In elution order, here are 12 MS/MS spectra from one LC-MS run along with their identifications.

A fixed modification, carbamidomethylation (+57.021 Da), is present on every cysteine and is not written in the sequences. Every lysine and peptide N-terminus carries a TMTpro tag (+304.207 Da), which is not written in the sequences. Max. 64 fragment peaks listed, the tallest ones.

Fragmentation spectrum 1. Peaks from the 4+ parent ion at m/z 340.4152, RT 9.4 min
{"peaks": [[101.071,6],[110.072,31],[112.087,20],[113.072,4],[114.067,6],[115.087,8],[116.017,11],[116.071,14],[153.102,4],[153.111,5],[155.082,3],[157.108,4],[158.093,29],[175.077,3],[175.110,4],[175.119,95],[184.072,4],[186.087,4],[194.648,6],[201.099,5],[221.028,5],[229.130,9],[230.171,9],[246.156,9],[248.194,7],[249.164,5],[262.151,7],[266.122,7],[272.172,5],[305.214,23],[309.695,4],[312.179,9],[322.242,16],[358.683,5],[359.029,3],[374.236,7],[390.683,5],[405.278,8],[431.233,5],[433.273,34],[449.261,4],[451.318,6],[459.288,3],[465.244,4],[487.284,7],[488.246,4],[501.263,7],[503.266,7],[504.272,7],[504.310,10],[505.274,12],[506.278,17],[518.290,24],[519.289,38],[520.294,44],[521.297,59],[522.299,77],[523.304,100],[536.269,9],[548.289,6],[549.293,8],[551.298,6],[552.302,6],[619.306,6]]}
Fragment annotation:
175.119  y(1)
312.179  y(2)
536.269  y(4)
390.683  y(6)^2
465.244  b(1)
157.108  y(1)-18
158.093  y(1)-17
619.306  y(5)-64
358.683  y(6)-64^2
551.298  a(2)
110.072  Imm-H
112.087  Imm-R-17
305.214  intact tag
Candidates, best first:
* CNPM[+15.9949]SHHR | firm, 99%

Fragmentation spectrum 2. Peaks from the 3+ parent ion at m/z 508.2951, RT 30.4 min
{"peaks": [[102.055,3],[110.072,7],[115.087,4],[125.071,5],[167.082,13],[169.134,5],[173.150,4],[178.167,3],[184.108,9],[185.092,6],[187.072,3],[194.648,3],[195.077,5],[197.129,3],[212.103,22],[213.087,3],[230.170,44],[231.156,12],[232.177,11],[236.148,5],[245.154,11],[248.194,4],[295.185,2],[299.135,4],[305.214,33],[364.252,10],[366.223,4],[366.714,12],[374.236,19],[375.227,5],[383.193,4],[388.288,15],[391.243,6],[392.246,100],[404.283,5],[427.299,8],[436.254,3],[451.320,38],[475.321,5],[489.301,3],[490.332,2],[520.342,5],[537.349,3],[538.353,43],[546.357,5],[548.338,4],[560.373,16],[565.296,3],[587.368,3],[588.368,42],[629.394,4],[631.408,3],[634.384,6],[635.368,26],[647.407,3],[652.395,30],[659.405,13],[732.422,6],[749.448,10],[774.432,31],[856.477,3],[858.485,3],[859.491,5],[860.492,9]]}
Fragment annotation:
451.320  y(1)
538.353  y(2)
652.395  y(3)
749.448  y(4)
375.227  y(4)^2
392.246  b(1)
489.301  b(2)
588.368  b(3)
659.405  b(4)
774.432  b(5)
520.342  y(2)-18
634.384  y(3)-18
635.368  y(3)-17
732.422  y(4)-17
366.223  y(4)-18^2
366.714  y(4)-17^2
364.252  a(1)
560.373  a(3)
631.408  a(4)
169.134  internal PV-28
184.108  internal PN-28
185.092  internal DP-28
187.072  internal AD
197.129  internal PV
212.103  internal PN
213.087  internal DP
299.135  internal PNS
383.193  internal PVAD
305.214  intact tag
Candidates, best first:
* SPVADPNSK | firm, 99%

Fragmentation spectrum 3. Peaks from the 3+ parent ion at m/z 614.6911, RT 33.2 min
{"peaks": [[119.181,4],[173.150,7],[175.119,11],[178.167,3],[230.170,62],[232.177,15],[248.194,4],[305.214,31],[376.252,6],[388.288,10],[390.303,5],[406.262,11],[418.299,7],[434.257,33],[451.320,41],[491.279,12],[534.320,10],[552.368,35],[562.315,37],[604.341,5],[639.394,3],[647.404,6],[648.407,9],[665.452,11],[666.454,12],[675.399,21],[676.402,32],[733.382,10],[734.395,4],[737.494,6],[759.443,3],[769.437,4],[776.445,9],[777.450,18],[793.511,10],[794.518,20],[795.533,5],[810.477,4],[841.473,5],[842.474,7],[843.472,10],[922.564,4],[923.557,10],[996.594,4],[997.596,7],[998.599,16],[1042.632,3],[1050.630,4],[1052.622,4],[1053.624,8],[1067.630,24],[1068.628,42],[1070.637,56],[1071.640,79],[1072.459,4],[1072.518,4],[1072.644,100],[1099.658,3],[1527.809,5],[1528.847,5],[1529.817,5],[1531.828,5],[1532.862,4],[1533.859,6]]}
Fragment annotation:
175.119  y(1)
604.341  y(5)
733.382  y(6)
376.252  b(1)
305.214  intact tag
Candidates, best first:
* ASVKDETLSQR | good, 90%

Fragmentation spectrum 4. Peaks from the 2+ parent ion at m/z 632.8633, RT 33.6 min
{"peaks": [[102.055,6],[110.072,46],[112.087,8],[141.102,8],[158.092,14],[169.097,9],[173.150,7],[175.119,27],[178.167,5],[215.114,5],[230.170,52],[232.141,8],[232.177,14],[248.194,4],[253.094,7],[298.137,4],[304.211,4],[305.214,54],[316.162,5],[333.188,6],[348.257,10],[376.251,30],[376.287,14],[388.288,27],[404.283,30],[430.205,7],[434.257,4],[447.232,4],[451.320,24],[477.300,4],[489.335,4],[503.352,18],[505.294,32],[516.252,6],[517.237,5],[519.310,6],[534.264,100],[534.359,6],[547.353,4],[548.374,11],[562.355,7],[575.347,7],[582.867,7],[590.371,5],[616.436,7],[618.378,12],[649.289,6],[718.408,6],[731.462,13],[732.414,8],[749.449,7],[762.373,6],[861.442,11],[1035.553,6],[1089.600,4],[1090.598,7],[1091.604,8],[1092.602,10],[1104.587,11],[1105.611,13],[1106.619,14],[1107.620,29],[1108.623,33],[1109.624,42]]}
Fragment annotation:
175.119  y(1)
232.141  y(2)
333.188  y(3)
447.232  y(4)
534.264  y(5)
649.289  y(6)
762.373  y(7)
861.442  y(8)
404.283  b(1)
503.352  b(2)
616.436  b(3)
731.462  b(4)
1090.598  b(8)
158.092  y(1)-17
215.114  y(2)-17
316.162  y(3)-17
430.205  y(4)-17
516.252  y(5)-18
517.237  y(5)-17
376.287  a(1)
112.087  Imm-R-17
305.214  intact tag
1091.604  b(8) M+1
1092.602  b(8) M+2
Candidates, best first:
* VVIDSNTGR | firm, 99%

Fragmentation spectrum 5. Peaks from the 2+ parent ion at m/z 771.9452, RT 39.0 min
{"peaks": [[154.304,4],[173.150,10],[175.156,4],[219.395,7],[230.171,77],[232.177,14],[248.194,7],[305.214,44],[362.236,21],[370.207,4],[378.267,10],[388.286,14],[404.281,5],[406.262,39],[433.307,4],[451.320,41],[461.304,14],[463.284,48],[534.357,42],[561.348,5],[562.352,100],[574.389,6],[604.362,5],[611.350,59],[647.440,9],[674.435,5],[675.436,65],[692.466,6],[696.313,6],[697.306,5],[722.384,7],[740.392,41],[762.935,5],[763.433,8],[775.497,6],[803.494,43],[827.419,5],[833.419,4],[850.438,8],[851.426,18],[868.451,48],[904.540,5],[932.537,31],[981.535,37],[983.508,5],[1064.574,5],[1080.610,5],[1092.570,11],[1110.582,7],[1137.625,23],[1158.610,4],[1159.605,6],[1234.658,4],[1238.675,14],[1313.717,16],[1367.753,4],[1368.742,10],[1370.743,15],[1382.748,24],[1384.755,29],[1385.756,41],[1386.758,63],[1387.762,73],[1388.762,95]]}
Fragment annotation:
451.320  y(1)
611.350  y(2)
740.392  y(3)
868.451  y(4)
981.535  y(5)
1080.610  y(6)
1137.625  y(7)
406.262  b(1)
463.284  b(2)
562.352  b(3)
675.436  b(4)
803.494  b(5)
932.537  b(6)
1092.570  b(7)
433.307  y(1)-18
722.384  y(3)-18
850.438  y(4)-18
851.426  y(4)-17
378.267  a(1)
534.357  a(3)
647.440  a(4)
775.497  a(5)
904.540  a(6)
1064.574  a(7)
762.935  precursor-18^2
763.433  precursor-17^2
305.214  intact tag
Candidates, best first:
* TGVIQECK | firm, 99%

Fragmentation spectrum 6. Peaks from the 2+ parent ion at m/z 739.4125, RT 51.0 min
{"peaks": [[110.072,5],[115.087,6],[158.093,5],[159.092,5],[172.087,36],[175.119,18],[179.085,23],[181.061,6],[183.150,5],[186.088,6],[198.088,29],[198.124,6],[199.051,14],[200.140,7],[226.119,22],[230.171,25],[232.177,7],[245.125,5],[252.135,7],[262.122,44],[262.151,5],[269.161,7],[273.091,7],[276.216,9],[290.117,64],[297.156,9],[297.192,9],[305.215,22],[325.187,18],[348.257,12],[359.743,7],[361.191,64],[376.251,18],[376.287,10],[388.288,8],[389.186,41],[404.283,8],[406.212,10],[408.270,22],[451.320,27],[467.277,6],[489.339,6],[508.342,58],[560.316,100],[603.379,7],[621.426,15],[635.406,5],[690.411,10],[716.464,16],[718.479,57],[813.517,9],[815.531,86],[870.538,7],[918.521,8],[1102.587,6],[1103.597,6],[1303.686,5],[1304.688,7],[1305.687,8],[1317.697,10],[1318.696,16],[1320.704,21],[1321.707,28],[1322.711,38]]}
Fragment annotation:
175.119  y(1)
262.151  y(2)
560.316  y(5)
1102.587  y(10)
376.251  b(1)
489.339  b(2)
603.379  b(3)
690.411  b(4)
918.521  b(6)
1103.597  b(8)
158.093  y(1)-17
245.125  y(2)-17
348.257  a(1)
305.215  intact tag
Candidates, best first:
* ALNSIDGQISR | good, 90%

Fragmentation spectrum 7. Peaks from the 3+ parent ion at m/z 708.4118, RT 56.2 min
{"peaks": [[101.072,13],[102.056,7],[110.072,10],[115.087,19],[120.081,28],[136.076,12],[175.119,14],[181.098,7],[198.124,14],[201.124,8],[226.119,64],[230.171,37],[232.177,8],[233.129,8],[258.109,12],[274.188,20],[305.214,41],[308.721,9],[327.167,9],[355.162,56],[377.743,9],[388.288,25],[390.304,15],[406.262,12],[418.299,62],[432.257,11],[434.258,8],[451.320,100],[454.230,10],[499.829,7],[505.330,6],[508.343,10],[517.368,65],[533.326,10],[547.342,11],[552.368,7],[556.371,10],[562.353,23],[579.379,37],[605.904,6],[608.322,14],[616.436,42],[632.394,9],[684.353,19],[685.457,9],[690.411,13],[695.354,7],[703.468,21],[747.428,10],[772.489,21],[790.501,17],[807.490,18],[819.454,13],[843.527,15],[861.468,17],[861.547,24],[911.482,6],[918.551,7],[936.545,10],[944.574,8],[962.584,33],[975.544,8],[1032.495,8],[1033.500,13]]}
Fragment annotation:
451.320  y(1)
579.379  y(2)
807.490  y(4)
418.299  b(1)
517.368  b(2)
616.436  b(3)
703.468  b(4)
790.501  b(5)
962.584  b(7)
562.353  y(2)-17
690.411  y(3)-18
685.457  b(4)-18
772.489  b(5)-18
843.527  b(6)-18
944.574  b(7)-18
390.304  a(1)
198.124  internal PQ-28
226.119  internal PQ
258.109  internal QE
327.167  internal TPQ
355.162  internal PQE
454.230  internal PQEV
101.072  Imm-Q
102.056  Imm-E
305.214  intact tag
Candidates, best first:
* LVVSSATPQEVEQK | firm, 99%

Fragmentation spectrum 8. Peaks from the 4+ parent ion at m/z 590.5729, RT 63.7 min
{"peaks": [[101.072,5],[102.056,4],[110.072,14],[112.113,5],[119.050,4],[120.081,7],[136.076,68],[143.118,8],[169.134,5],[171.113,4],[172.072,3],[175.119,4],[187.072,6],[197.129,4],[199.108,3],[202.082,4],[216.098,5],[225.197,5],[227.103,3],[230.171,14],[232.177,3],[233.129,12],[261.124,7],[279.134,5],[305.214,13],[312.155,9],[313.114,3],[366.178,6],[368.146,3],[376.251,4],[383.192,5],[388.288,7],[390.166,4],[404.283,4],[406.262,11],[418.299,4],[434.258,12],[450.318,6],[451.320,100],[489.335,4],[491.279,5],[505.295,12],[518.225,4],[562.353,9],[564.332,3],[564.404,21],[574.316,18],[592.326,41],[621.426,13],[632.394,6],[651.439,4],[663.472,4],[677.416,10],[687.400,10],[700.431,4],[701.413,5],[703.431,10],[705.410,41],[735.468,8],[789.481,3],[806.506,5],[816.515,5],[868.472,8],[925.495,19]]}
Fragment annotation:
451.320  y(1)
564.404  y(2)
621.426  y(3)
735.468  y(4)
806.506  y(5)
434.258  b(1)
505.295  b(2)
592.326  b(3)
705.410  b(4)
868.472  b(5)
925.495  b(6)
789.481  y(5)-17
574.316  b(3)-18
687.400  b(4)-18
406.262  a(1)
564.332  a(3)
677.416  a(4)
143.118  internal GL-28
171.113  internal GL
172.072  internal NG
187.072  internal GE
202.082  internal NS
216.098  internal SQ
101.072  Imm-Q
102.056  Imm-E
136.076  Imm-Y
305.214  intact tag
Candidates, best first:
* EASLYGLGENSQANGIK | firm, 99%

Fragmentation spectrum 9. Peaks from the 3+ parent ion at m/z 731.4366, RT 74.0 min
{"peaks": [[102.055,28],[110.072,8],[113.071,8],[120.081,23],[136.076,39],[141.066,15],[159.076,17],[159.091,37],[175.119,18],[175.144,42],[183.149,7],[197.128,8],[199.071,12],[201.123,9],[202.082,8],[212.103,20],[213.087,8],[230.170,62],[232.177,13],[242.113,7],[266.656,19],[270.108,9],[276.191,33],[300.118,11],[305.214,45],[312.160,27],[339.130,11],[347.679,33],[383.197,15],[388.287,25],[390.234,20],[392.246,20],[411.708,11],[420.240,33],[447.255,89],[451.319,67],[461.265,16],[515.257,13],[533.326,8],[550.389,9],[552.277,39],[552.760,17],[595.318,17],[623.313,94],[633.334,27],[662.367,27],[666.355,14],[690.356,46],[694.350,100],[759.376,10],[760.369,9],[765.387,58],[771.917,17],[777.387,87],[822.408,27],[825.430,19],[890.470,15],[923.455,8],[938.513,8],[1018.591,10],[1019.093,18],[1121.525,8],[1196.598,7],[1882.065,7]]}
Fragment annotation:
451.319  y(1)
420.240  b(1)
533.326  b(2)
662.367  b(3)
825.430  b(4)
938.513  b(5)
1196.598  b(7)
392.246  a(1)
102.055  Imm-E
136.076  Imm-Y
305.214  intact tag
Candidates, best first:
* DLEYIEELKK | good, 90%

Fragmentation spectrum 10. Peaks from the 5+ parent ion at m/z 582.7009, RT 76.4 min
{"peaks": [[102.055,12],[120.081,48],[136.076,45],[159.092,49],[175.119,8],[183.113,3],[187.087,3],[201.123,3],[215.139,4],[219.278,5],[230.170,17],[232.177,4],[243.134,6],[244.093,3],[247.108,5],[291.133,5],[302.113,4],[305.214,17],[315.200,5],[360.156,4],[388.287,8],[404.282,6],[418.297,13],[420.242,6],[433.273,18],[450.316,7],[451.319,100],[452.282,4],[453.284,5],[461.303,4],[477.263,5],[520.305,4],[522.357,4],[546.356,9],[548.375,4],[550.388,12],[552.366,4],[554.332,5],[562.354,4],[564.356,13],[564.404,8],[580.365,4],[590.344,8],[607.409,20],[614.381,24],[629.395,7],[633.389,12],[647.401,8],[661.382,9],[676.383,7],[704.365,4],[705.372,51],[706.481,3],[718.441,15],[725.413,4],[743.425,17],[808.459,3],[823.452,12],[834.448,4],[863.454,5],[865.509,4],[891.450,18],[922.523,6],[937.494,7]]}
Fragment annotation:
451.319  y(1)
550.388  y(2)
607.409  y(3)
706.481  y(4)
433.273  b(1)
546.356  b(2)
647.401  b(3)
718.441  b(4)
865.509  b(5)
922.523  b(6)
629.395  b(3)-18
183.113  internal TV-18
201.123  internal TV
215.139  internal LT
244.093  internal DGA
302.113  internal WD
120.081  Imm-F
136.076  Imm-Y
159.092  Imm-W
305.214  intact tag
Candidates, best first:
* QLTAFGSDDGTVWDDGAYVGVK | good, 90%
Probably mixed in: DGIDWLEYK, 3+, precursor 582.99. Ions: b(2) 477.263, b(3) 590.344, y(2) 614.381, b(4) 705.372, y(3) 743.425, b(5) 891.450

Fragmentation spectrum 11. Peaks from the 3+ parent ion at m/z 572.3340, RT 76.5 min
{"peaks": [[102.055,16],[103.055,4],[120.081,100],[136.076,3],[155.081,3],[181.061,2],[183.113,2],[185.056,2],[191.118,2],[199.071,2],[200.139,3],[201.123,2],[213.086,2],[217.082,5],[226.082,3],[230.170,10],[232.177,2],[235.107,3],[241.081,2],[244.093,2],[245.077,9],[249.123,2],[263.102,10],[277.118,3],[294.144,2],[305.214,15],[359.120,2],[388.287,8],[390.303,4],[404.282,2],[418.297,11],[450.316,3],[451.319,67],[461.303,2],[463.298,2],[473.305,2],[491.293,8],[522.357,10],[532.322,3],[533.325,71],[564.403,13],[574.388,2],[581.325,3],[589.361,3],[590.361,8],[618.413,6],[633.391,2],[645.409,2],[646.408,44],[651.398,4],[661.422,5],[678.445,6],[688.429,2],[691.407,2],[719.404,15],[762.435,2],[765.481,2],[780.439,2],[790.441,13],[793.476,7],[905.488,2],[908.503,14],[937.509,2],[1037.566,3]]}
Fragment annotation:
451.319  y(1)
564.403  y(2)
678.445  y(3)
418.297  b(1)
533.325  b(2)
646.408  b(3)
793.476  b(4)
908.503  b(5)
661.422  y(3)-17
905.488  y(5)-17
390.303  a(1)
618.413  a(3)
765.481  a(4)
217.082  internal DE-28
226.082  internal EN-18
235.107  internal FD-28
244.093  internal EN
245.077  internal DE
263.102  internal FD
359.120  internal DEN
102.055  Imm-E
120.081  Imm-F
305.214  intact tag
Candidates, best first:
* IDIFDENLK | firm, 99%

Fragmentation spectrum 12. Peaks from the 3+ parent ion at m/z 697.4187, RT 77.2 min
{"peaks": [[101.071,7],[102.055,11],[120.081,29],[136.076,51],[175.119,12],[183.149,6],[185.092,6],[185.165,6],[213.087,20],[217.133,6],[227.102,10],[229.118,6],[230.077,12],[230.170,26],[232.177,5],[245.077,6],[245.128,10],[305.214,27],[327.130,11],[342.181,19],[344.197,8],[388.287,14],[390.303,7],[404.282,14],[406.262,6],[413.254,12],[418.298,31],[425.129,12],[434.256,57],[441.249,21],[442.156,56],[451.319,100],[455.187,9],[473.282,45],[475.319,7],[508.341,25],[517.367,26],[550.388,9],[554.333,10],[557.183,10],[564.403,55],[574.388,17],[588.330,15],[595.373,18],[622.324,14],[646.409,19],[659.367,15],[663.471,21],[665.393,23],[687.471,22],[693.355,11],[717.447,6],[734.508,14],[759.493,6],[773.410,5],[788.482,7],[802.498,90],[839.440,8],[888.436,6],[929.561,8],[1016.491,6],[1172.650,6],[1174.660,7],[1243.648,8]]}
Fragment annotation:
451.319  y(1)
564.403  y(2)
663.471  y(3)
734.508  y(4)
418.298  b(1)
517.367  b(2)
574.388  b(3)
687.471  b(4)
802.498  b(5)
1243.648  b(9)
1174.660  y(8)-17
390.303  a(1)
327.130  internal PDN
442.156  internal DPDN
305.214  intact tag
Candidates, best first:
* IVGLDPDNDLAVLK | firm, 99%

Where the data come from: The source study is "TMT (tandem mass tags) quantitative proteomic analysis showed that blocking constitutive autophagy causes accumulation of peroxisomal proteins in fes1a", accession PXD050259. The specimen is from Arabidopsis thaliana. Recorded for this sample: material: seedlings; medium: MS solid medium. Proteins were proteolysed with trypsin. How were the spectra acquired? On Q Exactive HF, using HCD.